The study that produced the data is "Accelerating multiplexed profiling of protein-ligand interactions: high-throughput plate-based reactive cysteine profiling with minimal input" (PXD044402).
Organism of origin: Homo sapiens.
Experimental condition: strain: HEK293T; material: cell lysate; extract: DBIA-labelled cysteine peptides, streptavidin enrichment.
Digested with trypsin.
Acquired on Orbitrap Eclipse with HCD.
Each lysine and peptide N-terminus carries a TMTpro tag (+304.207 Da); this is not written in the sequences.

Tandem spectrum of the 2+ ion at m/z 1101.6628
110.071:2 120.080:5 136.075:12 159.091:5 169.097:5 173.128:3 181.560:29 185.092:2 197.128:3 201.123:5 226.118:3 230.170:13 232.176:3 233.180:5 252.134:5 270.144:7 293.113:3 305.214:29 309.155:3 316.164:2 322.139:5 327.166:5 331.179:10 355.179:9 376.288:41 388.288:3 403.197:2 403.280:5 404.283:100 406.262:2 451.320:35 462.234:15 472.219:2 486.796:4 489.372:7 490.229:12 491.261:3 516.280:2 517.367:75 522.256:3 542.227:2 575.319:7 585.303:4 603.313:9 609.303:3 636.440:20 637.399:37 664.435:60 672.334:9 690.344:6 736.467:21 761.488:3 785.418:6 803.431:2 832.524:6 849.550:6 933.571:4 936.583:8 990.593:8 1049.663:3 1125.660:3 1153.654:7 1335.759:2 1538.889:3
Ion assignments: y1 at 451.320, y2 at 637.399, y3 at 736.467, y4 at 849.550, y5 at 936.583, y6 at 1049.663, y11 at 1538.889, b1 at 404.283, b2 at 517.367, b3 at 664.435, b4 at 761.488, b5 at 832.524, b6 at 933.571, b7 at 990.593, b8 at 1153.654, b10-H2O at 1335.759, a1 at 376.288, a2 at 489.372, a3 at 636.440, a8 at 1125.660, PA internal at 169.097, LS-CO internal at 173.128, LS internal at 201.123, PAT-H2O internal at 252.134, PAT internal at 270.144, FPA internal at 316.164, TGY internal at 322.139, PATG internal at 327.166, PATGY internal at 490.229, PATGYL internal at 603.313, Imm-F at 120.080, Imm-Y at 136.075, Imm-W at 159.091, cleaved tag at 305.214
Ranked matches:
* VLFPATGYLSIVWK (99%)
Theoretical neutral mass: 2201.3109 Da
Intensity explained: 77%
Backbone bonds with an ion: 13 of 13
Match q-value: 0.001
Precursor neutral mass: 2201.311 Da
Order not fixed by the main ion series: none